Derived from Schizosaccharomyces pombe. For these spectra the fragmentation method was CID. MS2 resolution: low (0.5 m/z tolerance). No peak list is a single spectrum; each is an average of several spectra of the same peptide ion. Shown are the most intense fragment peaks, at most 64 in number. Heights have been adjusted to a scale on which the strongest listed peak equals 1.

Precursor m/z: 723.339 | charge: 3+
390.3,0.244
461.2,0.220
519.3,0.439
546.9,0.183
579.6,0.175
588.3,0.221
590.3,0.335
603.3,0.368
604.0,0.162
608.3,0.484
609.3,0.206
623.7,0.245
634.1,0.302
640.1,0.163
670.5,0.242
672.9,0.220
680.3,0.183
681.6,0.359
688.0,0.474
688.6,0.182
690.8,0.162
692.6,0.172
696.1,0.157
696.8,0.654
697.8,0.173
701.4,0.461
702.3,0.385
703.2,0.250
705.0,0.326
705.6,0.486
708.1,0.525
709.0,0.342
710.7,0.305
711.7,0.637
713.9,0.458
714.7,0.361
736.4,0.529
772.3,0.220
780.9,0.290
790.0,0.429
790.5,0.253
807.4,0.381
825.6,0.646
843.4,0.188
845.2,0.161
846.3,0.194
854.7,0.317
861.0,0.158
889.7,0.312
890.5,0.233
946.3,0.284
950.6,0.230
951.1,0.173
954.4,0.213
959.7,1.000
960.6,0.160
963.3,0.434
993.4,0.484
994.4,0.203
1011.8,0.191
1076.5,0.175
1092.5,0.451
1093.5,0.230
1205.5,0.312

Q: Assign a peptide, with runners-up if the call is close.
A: {"YSPLFQAGEVIDEEAEENK": "high"}

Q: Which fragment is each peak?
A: {"y(3)": 390.3, "y(4)": 519.3, "y(5)": 590.3, "y(8)": 963.3, "y(9)": 1076.5, "y(10)^2+": 588.3, "y(12)^2+": 681.6, "y(15)^2+": 854.7, "y(17)^2+": 959.7, "b(4)": 461.2, "b(5)": 608.3, "b(6)": 736.4, "b(7)": 807.4, "b(9)": 993.4, "b(10)": 1092.5, "b(10)^2+": 546.9, "b(11)^2+": 603.3, "b(14)^2+": 790.0, "b(15)^2+": 825.6, "b(17)^2+": 954.4, "y(17)-H2O^2+": 950.6, "y(14)^2+ or b(14)-H2O^2+": 780.9, "b(5) isotope": 609.3, "b(9) isotope": 994.4, "b(10) isotope": 1093.5}

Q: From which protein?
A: Periodic tryptophan protein 2 homolog (SPBC713.04c, Q9C1X1), residues 219 to 237.

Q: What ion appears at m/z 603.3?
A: m/z 603.3 is due to b(11)^2+, that is, the first 11 residues (YSPLFQAGEVI), charge 2+.

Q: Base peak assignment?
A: The ion y(17)^2+ accounts for m/z 959.7: the last 17 residues (PLFQAGEVIDEEAEENK), charge 2+.

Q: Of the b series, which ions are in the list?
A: b4, b5, b6, b7, b9, b10, b11, b14, b15 and b17.